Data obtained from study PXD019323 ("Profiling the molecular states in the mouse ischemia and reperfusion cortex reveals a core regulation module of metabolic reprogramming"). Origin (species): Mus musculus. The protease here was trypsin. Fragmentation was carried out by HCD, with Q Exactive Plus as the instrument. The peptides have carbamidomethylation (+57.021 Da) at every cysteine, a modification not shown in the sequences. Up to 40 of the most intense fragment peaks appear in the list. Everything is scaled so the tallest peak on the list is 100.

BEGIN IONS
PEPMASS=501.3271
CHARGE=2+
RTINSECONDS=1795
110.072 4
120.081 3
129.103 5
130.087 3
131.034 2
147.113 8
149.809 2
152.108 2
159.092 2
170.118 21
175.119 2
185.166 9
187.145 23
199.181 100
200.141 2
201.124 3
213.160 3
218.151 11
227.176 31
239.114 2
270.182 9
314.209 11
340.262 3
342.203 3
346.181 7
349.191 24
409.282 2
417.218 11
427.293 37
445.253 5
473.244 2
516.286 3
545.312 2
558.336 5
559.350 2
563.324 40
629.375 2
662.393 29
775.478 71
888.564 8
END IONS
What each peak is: y1 = 147.11, y2 = 218.15, y3 = 349.19, y4 = 563.32, y5 = 662.39, y6 = 775.48, y7 = 888.56, b2 = 227.18, b3 = 340.26, y1-H2O = 129.10, y1-NH3 = 130.09, y2-H2O = 200.14, y2-NH3 = 201.12, y4-H2O = 545.31, a2 = 199.18, int LV-CO = 185.17, int LV = 213.16, int VK[+86.0368] = 314.21, int K[+86.0368]M = 346.18, int K[+86.0368]MA = 417.22, int LVK[+86.0368] = 427.29, int VK[+86.0368]M = 445.25, int VK[+86.0368]MA = 516.29, int LVK[+86.0368]M = 558.34
Top hit: LILVK[+86.0368]MAK
Probability correct: 0.90
PTMs: hydroxyisobutyrylation on K5
Share of listed intensity explained: 83%
Bonds covered: 7 of 7
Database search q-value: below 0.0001
Observed mass: 1000.640 Da